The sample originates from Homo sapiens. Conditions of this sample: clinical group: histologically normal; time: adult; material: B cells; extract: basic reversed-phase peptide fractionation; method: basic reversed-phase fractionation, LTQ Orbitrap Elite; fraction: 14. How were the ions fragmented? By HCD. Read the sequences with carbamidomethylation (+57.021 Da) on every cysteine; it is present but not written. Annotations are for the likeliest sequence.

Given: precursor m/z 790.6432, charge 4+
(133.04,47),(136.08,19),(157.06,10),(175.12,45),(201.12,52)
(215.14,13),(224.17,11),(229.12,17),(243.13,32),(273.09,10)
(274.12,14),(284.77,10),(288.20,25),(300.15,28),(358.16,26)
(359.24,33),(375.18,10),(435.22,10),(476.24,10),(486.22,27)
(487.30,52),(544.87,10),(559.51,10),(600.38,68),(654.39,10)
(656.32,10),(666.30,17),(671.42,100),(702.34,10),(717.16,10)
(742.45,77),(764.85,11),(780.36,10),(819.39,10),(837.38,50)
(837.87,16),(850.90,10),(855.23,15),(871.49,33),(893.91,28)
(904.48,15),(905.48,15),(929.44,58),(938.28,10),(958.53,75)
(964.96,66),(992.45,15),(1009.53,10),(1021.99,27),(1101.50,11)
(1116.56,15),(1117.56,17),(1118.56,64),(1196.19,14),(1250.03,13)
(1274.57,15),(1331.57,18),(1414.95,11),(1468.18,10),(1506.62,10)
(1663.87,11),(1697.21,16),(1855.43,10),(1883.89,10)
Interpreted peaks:
175.12,y1 +R
288.20,y2 +I
359.24,y3 +A
487.30,y4 +Q
600.38,y5 +L
671.42,y6 +A
742.45,y7 +A
871.49,y8 +E
958.53,y9 +S
1118.56,y10 +C
229.12,b2 +DL
358.16,b3 +E
486.22,b4 +Q
656.32,b6 +VA
666.30,b12++
837.38,b16++
893.91,b17++ +L
929.44,b18++ +A
964.96,b19++ +A
654.39,y6-NH3
201.12,a2
215.14,int. LE-CO
243.13,int. LE
274.12,int. LC
300.15,int. ADL
133.04,immonium C(cam)
Peptide call: DLEQVANETHGHVGADLAALCSEAALQAIR - very high
Elemental formula: C132H215N41O47S
Calculated monoisotopic mass: 3158.5415 Da
Explained intensity: 69%
Bonds covered: 19 of 29
Protein match: Transitional endoplasmic reticulum ATPase (VCP, P55072)
Residues: 395-424
Species: Homo sapiens
Order taken from the database: D1-L2, V5-A6, N7-H12, V13-D16